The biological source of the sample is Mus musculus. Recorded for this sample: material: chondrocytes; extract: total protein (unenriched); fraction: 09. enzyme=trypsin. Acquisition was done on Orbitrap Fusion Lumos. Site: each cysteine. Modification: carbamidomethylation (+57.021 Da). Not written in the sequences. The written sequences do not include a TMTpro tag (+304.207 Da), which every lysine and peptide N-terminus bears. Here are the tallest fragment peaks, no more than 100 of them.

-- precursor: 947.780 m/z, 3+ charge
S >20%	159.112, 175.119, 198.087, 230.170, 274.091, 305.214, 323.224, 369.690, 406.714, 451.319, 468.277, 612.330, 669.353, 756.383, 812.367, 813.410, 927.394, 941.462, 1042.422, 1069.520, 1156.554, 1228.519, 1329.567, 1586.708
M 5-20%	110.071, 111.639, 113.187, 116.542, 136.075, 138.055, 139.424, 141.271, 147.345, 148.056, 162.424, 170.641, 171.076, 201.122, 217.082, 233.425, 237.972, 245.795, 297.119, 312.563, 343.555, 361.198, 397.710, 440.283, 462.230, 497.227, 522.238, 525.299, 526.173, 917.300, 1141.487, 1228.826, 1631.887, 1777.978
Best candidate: YGSGSGQQSVTGVTSVDDSNSYWR
ID confidence: 99%
Other candidates: none
Mods: only the fixed ones; Molecular formula: C114[13C]7H182N32[15N]2O45; Monoisotopic mass: 2840.3174 Da; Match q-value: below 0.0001; Neutral mass: 2840.318 Da; Residues the ladder does not order: T11-V13, S19-Y22
Fragment assignments:
b7: 941.46
b5: 756.38
y11: 1329.57
b4: 669.35
y7: 927.39
y6: 812.37
b3: 612.33
y14: 1586.71
b1: 468.28
y1: 175.12
intact tag: 305.21
y10: 1228.52
b9: 1156.55
b6: 813.41
y8: 1042.42
b8: 1069.52
b2: 525.30
a1: 440.28
Imm-Y: 136.08
y9: 1141.49
internal-VT: 201.12
y2: 361.20